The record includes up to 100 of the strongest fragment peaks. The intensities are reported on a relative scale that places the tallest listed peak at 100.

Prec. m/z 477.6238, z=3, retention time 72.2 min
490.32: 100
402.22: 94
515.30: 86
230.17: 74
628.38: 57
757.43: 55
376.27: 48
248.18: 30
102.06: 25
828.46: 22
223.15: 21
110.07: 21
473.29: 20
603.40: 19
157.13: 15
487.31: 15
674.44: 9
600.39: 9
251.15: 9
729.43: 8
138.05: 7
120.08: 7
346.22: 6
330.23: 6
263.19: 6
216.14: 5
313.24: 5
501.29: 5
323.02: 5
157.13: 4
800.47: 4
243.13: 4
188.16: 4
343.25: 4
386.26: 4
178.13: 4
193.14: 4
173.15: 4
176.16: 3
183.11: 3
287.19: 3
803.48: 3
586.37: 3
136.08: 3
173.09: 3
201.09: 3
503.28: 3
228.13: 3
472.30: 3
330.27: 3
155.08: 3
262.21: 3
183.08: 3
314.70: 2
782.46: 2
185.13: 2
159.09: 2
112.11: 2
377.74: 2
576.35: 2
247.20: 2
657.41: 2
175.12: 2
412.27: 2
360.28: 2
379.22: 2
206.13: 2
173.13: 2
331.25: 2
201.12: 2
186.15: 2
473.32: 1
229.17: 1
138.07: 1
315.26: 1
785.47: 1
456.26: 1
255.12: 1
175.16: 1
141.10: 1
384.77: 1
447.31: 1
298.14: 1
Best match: [+229.1629]-GDILEALNK[+229.1629]
Estimated confidence: 0.99
Monoisotopic mass: 1429.8546 Da
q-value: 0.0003
Source protein: Mitotic deacetylase associated SANT domain protein (Mideas, E9Q2I4)
Observed mass: 1429.850 Da
Residues whose order the peaks leave open: none
Labelled peaks: 376.27 y1, 490.32 y2, 603.40 y3, 674.44 y4, 803.48 y5, 287.19 b1, 402.22 b2, 515.30 b3, 628.38 b4, 757.43 b5, 828.46 b6, 472.30 y2-18, 473.29 y2-17, 586.37 y3-17, 657.41 y4-17, 785.47 y5-18, 487.31 a3, 600.39 a4, 729.43 a5, 800.47 a6, 157.13 internal AL-28, 173.09 internal EA-28, 183.08 internal EA-18, 185.13 internal AL, 201.09 internal EA, 228.13 internal LN, 243.13 internal LE, 102.06 imm. E, 230.17 cleaved tag

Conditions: Species sampled: Mus musculus. Experimental condition: material: CD4+ T cell blasts; extract: streptavidin affinity purification; mixed: p110δ-AviTag vs control pull-down, unstimulated vs TCR-stimulated. enzyme=trypsin. The fragmentation method was HCD, and the measurements were made on Q Exactive Plus.